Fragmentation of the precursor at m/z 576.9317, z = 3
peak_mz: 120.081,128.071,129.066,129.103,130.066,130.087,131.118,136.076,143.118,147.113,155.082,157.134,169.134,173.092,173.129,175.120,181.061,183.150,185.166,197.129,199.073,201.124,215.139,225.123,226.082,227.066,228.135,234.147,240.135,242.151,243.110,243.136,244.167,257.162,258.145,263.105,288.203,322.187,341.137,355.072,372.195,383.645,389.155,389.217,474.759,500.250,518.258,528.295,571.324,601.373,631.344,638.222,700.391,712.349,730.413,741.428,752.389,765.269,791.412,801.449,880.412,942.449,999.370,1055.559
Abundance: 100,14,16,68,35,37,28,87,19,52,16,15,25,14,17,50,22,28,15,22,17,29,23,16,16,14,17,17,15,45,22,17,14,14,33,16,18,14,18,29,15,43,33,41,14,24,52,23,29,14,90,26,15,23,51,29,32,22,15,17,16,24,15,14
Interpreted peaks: y(5) (631.344), imm. Y (136.076), y(1)-H2O (129.103), y(1) (147.113), y(4) (518.258), y(6) (730.413), b(2) (242.151), y(3) (389.217), y(1)-NH3 (130.087), y(2)-NH3 (258.145), y(4)-H2O (500.250), b(6) (765.269), y(7) (801.449), b(2)-NH3 (225.123), b(8) (999.370), y(2)-H2O (257.162)
Potential peptides:
#1 LQLDNQYAVLENQK plus an iron(III) ion in place of three protons (+52.911 Da), site not determined, strong, 90%
Protein match: Protein CDV3 homolog (CDV3, Q9UKY7) | Organism: Homo sapiens

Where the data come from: organism=Homo sapiens. Recorded for this sample: time: 1 h; method: label-free. Proteolysis was carried out with trypsin. Which fragmentation method? HCD.